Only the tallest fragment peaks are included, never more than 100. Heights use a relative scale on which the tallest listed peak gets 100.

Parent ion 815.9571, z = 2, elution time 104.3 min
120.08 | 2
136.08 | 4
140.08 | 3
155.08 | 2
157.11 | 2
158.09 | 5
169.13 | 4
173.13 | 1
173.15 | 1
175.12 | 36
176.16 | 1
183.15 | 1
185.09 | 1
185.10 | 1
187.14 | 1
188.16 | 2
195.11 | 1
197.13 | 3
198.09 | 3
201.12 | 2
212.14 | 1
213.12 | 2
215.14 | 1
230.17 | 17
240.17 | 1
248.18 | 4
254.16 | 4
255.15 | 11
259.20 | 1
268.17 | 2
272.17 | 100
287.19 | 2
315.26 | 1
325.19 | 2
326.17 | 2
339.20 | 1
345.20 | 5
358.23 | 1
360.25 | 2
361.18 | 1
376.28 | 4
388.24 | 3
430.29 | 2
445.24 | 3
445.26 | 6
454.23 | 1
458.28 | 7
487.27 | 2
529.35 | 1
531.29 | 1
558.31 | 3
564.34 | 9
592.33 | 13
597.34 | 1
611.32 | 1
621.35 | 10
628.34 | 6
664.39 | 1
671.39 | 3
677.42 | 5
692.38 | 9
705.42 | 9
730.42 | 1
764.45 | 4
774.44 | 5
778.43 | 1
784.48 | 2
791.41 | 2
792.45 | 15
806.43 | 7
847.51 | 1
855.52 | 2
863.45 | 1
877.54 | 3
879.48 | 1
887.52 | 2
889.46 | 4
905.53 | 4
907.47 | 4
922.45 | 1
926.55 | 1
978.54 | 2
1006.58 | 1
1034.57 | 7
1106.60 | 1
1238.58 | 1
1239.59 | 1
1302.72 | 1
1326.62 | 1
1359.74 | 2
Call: (+229.16)-GTGFLSIEPLDPR [firm, 99%]
Modifications: a TMT 6/10/11-plex tag on the N-terminus | Molecular formula: C71[13C]4H120N17[15N]O22 | Monoisotopic mass: 1629.8929 Da | Error: +4.1 ppm | Cleavages seen: 10 of 12 | Observed mass: 1629.900 Da
Ion assignments: 120.08 = immonium F, 157.11 = y1-H2O, 158.09 = y1-NH3, 173.13 = int. LS-CO, 175.12 = y1, 201.12 = int. LS, 230.17 = intact tag, 254.16 = y2-H2O, 255.15 = y2-NH3, 259.20 = a1, 272.17 = y2, 287.19 = b1, 326.17 = int. PLD, 360.25 = a2, 388.24 = b2, 445.26 = b3, 564.34 = a4, 592.33 = b4, 597.34 = y5, 677.42 = a5, 705.42 = b5, 764.45 = a6, 774.44 = b6-H2O, 792.45 = b6, 877.54 = a7, 887.52 = b7-H2O, 905.53 = b7, 1006.58 = a8, 1034.57 = b8, 1359.74 = b11
Another precursor seems to contribute: (+229.16)-DLYANTVLSGGTTMYPGIADR/3 at m/z 815.42, with 361.18 = y3, 458.28 = b2, 531.29 = y5, 621.35 = b3, 628.34 = y6, 692.38 = b4, 791.41 = y7, 806.43 = b5, 907.47 = b6, 922.45 = y8, 1238.58 = y12

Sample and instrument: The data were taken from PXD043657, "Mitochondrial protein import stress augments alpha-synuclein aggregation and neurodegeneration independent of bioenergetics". Species: Mus musculus. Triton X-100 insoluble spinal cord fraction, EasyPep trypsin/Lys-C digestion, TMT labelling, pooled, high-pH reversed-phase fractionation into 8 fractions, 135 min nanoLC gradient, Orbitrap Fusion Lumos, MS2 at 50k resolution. The sample: material: spinal cord, Triton X-100 insoluble fraction; extract: 0.5% Triton X-100 insoluble fraction. Digestion: trypsin. What were the spectra measured on? Orbitrap Fusion Lumos.